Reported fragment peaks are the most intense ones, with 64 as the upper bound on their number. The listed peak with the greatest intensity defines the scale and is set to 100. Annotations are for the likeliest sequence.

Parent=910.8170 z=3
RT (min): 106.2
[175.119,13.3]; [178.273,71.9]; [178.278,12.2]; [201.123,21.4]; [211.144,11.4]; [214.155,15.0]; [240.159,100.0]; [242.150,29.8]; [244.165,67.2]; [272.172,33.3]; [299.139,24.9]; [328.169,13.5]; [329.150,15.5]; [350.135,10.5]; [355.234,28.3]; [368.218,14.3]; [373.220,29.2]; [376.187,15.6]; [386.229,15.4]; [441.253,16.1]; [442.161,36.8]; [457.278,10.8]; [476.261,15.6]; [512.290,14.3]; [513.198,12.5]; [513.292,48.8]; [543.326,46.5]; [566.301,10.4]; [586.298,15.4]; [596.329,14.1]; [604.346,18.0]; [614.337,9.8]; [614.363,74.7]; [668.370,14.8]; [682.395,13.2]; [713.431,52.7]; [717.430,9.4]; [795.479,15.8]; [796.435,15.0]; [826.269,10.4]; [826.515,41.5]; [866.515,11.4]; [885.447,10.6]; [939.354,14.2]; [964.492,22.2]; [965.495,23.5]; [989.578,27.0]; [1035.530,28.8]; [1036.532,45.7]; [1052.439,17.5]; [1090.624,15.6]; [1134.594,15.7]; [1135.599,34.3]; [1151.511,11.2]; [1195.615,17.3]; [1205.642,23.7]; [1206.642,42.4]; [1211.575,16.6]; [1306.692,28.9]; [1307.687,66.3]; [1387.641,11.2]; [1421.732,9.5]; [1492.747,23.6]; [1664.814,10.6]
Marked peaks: y6 614.363 | y7 713.431 | y5 543.326 | y8 826.515 | y2 272.172 | b2 242.150 | y3 373.220 | y12 1306.692 | b3 355.234 | y9 989.578 | y11 1205.642 | int. LPMV 441.253 | b7 795.479 | y10 1090.624 | a2 214.155 | int. PMVLA 512.290 | int. PMV 328.169 | y1 175.119 | b6 682.395 | b8 866.515 | y15 1664.814 | b5-NH3 566.301
Rank 1: QLLPMVLASIDENTDTYLVAGLTPR
How sure: 0.99
Mods: none
Molecular formula: C121H200N30O39S
Theoretical neutral mass: 2729.4310 Da
Precursor error: -0.7 ppm
Explained intensity: 36%
Backbone bonds with an ion: 17 of 24
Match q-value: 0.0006
Protein match: Cell division control protein 45 (CDC45, Q08032)
Residues: 563-587
Organism: Saccharomyces cerevisiae
Measured neutral mass: 2729.429 Da

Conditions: This one is from Saccharomyces cerevisiae. Crosslinking mass spectrometry was used to check the 3D organisation of the phosphorylated MCM2-7 double hexamer bound to Sld3-Sld7, especially the flexible Sld3/7 regions, in support of cryo-EM models. A single BS3-crosslinked preparation was digested and fractionated by size exclusion chromatography, and each fraction was analysed by LC-MS/MS, with some fractions injected twice. The sample: run type: fraction series; material: purified MCM2-7 double hexamer-Sld3/Sld7 protein complex; treatment: BS3 crosslinking; dose: 5 mM BS3; extract: tryptic peptides, size exclusion enriched crosslinked peptides; fraction: SEC fraction 10. Proteolysis was carried out with trypsin. Which instrument? Orbitrap Fusion Lumos.